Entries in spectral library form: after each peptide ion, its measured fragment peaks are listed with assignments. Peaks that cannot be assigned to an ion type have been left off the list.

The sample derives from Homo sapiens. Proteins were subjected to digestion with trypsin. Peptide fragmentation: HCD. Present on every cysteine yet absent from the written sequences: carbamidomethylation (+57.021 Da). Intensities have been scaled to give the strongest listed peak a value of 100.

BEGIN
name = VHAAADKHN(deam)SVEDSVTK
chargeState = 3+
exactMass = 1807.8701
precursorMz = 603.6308
# m/z,Abund,ion
129.103,19.0,y1-H2O
147.114,7.2,y1
209.103,7.9,internal-HA
209.140,27.7,a2
237.135,100.0,b2
248.161,27.2,y2
308.172,16.5,b3
434.263,19.3,y4
558.763,23.3,y10(2+)
565.272,9.0,b6
570.607,40.2,y16(3+)
570.942,49.3,y16(3+) M+1
622.800,25.9,y11(2+)
678.324,6.2,y6
715.843,6.2,y13(2+)
716.349,6.4,y13(2+) M+1
731.838,8.6,b14(2+)
751.354,26.9,y14(2+)
777.394,7.4,y7
777.876,15.1,y15-H2O(2+)
786.880,77.5,y15(2+)
864.435,32.5,y8
962.415,19.3,y9-NH3
979.452,36.5,y9
1116.510,20.1,y10
END
Assignment confidence: 0.99

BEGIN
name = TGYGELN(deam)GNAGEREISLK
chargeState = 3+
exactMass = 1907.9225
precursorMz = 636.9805
# m/z,Abund,ion
136.076,100.0,imm Y
147.113,14.2,y1
159.076,15.0,b2
187.071,8.5,internal-GE
193.097,12.7,internal-GY-CO
221.092,14.5,internal-GY
260.197,9.5,y2
322.140,9.3,b3
347.229,13.4,y3
350.135,14.9,internal-YGE
379.162,6.1,b4
460.311,4.8,y4
490.193,4.9,b5-H2O
587.315,43.1,y11(2+)
630.977,7.1,precursor-H2O(3+)
644.829,84.8,y12(2+)
701.371,51.8,y13(2+)
756.881,5.3,y14-H2O(2+)
765.892,11.8,y14(2+)
766.394,13.2,y14(2+) M+1
785.400,7.3,y15-H2O(2+)
794.402,70.9,y15(2+)
875.935,12.8,y16(2+)
904.449,8.4,y17(2+)
904.945,10.5,y17(2+) M+1
931.521,10.6,y8
1002.558,8.4,y9
1173.622,11.3,y11
1288.646,17.4,y12
END
Assignment confidence: 0.99

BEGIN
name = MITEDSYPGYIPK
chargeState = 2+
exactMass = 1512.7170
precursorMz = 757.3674
# m/z,Abund,ion
129.102,24.2,y1-H2O
130.086,8.9,y1-NH3
136.075,28.8,imm Y
147.113,11.6,y1
203.102,9.1,internal-TE-CO
215.138,4.8,internal-IT
217.136,100.0,a2
226.154,8.9,y2-H2O
231.097,12.2,internal-TE
244.165,55.7,y2
245.131,25.3,b2
318.143,18.8,internal-YPG
346.123,8.8,internal-TED
346.178,9.9,b3
357.249,14.0,y3
431.228,20.5,internal-PGYI
674.384,48.3,y6
837.444,7.8,y7
924.477,13.1,y8
1039.501,26.5,y9
1168.540,12.1,y10
1251.578,4.1,y11-H2O
1269.597,40.7,y11
END
Assignment confidence: 0.90

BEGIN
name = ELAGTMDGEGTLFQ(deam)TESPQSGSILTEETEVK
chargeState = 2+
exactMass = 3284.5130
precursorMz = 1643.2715
# m/z,Abund,ion
246.181,7.3,y2
476.270,10.9,y4
605.312,9.5,y5
734.361,10.5,y6
835.402,62.4,y7
948.490,51.2,y8
1044.442,14.8,b11-H2O
1061.564,11.4,y9
1205.624,26.4,y11
1292.665,23.5,y12
1304.574,11.0,b13-H2O
1517.768,100.0,y14
1604.788,64.2,y15
1733.817,34.1,y16
1834.876,29.6,y17
1945.947,11.2,y18-H2O
1946.899,14.4,y18-NH3
1963.918,16.3,y18
2110.976,28.3,y19
2382.165,14.9,y22
END
Assignment confidence: 0.90
Other contenders: ELAGTMDGEGTLFQTESPQSGSILTEETEVK isolated at M+1 [0.05]

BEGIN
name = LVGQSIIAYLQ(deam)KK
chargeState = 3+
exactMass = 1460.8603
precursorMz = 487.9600
# m/z,Abund,ion
129.102,44.8,y1-H2O
130.086,13.4,y1-NH3
136.076,28.9,imm Y
147.113,29.5,y1
185.165,100.0,a2
186.087,39.8,internal-GQ
213.159,14.1,b2
255.108,14.5,internal-GQS-H2O
273.119,28.6,internal-GQS
275.208,15.6,y2
406.197,10.0,internal-YLQ(deam)
532.824,8.4,y9(2+)
625.359,39.8,y11(2+)
680.398,31.0,y5
751.443,60.8,y6
864.522,68.0,y7
977.604,14.9,y8
1064.629,69.2,y9
END
Assignment confidence: 0.99